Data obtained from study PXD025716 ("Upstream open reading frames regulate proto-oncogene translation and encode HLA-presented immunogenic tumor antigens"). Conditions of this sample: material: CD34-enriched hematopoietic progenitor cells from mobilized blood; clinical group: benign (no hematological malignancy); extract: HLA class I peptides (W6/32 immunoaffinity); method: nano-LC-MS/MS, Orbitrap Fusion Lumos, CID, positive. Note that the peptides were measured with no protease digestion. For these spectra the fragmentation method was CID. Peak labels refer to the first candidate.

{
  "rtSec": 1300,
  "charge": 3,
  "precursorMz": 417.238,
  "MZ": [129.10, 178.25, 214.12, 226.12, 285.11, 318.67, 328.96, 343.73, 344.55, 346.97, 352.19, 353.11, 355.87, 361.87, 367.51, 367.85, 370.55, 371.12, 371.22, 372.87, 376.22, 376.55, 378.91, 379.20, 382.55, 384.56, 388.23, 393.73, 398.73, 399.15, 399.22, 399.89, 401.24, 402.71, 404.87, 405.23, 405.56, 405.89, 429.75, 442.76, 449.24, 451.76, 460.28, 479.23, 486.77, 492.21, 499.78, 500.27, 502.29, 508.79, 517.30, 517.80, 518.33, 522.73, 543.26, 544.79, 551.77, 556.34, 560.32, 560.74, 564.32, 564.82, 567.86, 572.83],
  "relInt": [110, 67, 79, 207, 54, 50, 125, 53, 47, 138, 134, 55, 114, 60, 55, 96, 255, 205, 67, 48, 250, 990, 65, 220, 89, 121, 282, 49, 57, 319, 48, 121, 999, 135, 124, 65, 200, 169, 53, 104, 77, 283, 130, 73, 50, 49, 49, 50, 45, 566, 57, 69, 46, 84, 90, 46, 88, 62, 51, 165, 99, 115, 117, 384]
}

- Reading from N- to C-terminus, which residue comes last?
  Serine, symbol S.

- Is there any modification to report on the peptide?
  The answer is no.

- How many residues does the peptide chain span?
  10 residues.

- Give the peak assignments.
  449.24: y4
460.28: b3 +RRF
343.73: b5^2 +LL
401.24: b6^2 +D
451.76: b7^2 +T
508.79: b8^2 +N
572.83: b9^2 +K
556.34: b4-NH3
442.76: b7-H2O^2
499.78: b8-H2O^2
500.27: b8-NH3^2
564.32: b9-NH3^2

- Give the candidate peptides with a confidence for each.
  RRFLLDTNKS [firm, 99%]

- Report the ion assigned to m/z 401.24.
  The ion observed at m/z 401.24 is b6^2. It represents the first 6 residues (RRFLLD), charge 2+.

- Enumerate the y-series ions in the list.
  y4.

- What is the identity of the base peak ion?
  Peak m/z 401.24 -> b6^2: the first 6 residues (RRFLLD), charge 2+.